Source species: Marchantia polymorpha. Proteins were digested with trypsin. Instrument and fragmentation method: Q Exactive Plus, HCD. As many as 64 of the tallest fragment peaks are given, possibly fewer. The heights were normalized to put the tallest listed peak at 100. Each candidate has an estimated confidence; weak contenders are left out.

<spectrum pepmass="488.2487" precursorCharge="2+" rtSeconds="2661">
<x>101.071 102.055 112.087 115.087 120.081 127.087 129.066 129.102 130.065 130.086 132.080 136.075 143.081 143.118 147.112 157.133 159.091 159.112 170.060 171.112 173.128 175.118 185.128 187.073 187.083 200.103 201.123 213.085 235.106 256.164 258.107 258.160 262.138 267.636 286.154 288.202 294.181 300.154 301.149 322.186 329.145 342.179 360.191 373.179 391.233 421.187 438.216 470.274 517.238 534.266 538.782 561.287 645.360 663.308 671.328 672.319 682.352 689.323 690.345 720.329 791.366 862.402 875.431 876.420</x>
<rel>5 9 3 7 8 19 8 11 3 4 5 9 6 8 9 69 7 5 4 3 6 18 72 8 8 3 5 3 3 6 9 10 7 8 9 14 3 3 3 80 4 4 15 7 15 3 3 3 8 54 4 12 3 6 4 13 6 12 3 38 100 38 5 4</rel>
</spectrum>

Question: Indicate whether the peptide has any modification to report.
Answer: None.

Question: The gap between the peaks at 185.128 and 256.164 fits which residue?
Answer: Observed difference: 71.036. Matching residue: alanine (A). Residue mass: 71.037.

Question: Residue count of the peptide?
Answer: It has 9 residues.

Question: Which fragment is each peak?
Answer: 101.071 is AG-CO internal; 102.055 is immonium E; 112.087 is immonium R-NH3; 115.087 is AA-CO internal; 120.081 is immonium F; 129.066 is AG internal; 143.081 is AA internal; 157.133 is a2; 175.118 is y1; 185.128 is b2; 187.073 is GE internal; 200.103 is AAG internal; 213.085 is PD internal; 256.164 is b3; 258.107 is AGE internal; 267.636 is y4++; 322.186 is y2; 329.145 is AAGE internal; 517.238 is y4-NH3; 534.266 is y4; 663.308 is y5; 720.329 is y6; 791.366 is y7; 862.402 is y8

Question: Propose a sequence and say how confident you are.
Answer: LAAGEPDFR
Estimated confidence: very strong, 99%